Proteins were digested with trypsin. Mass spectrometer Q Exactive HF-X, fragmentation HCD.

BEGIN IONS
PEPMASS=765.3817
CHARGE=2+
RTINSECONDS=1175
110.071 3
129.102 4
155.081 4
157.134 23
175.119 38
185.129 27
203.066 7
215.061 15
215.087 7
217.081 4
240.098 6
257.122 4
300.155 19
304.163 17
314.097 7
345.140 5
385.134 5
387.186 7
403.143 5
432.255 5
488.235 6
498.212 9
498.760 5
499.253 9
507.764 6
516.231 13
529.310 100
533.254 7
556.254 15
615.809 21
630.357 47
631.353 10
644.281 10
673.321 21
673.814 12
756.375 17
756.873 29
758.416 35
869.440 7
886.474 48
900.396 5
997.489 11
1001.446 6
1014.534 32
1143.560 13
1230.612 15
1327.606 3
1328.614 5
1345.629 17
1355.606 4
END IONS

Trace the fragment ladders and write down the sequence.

The precursor's neutral mass is 1528.749 Da, given m/z 765.3817 and charge 2+.

y ladder from the C-terminus, baseline water + proton = 19.018:
y1 175.119: +156.101 = R
y2 304.163: +129.044 = E
y3 432.255: +128.092 = K
y4 529.310: +97.055 = P
y5 630.357: +101.047 = T
y6 758.416: +128.059 = Q
y7 886.474: +128.058 = Q
y8 1014.534: +128.060 = Q
y9 1143.560: +129.026 = E
y11 1345.629: +202.069 = possibly A + M, or C + V, or D + S
From the final y ion to the whole peptide (MH+): 184.13 = possibly A + L/I

Reading the b ions from the N-terminus, with a proton (1.007) as the start:
b2 185.129: +184.122 = possibly A + L/I
b3 300.155: +115.026 = D
b4 387.186: +87.031 = S
b5 516.231: +129.045 = E
b6 644.281: +128.050 = Q
b8 900.396: +256.115 = tentatively Q + Q
b9 1001.446: +101.050 = T

That gives [184.122 Da]DSEQQQTPKER; these steps do not settle the rest.

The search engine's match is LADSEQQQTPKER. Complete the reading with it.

Gap 184.122 -> LA (184.121)
Calculated mass 1528.748 Da; observed 1528.749 Da.

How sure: firm
Fragment matches: 157.134 a2, 175.119 y1, 185.129 b2, 203.066 int. DS, 217.081 int. SE, 257.122 int. QQ, 300.155 b3, 304.163 y2, 345.140 int. SEQ, 387.186 b4, 403.143 int. ADSE, 432.255 y3, 488.235 a5, 498.212 b5-H2O, 498.760 y8-H2O 2+, 499.253 y8-NH3 2+, 507.764 y8 2+, 516.231 b5, 529.310 y4, 615.809 y10 2+, 630.357 y5, 644.281 b6, 673.321 y11 2+, 756.375 precursor-H2O 2+, 756.873 precursor-NH3 2+, 758.416 y6, 869.440 y7-NH3, 886.474 y7, 900.396 b8, 997.489 y8-NH3, 1001.446 b9, 1014.534 y8, 1143.560 y9, 1230.612 y10, 1327.606 y11-H2O, 1328.614 y11-NH3, 1345.629 y11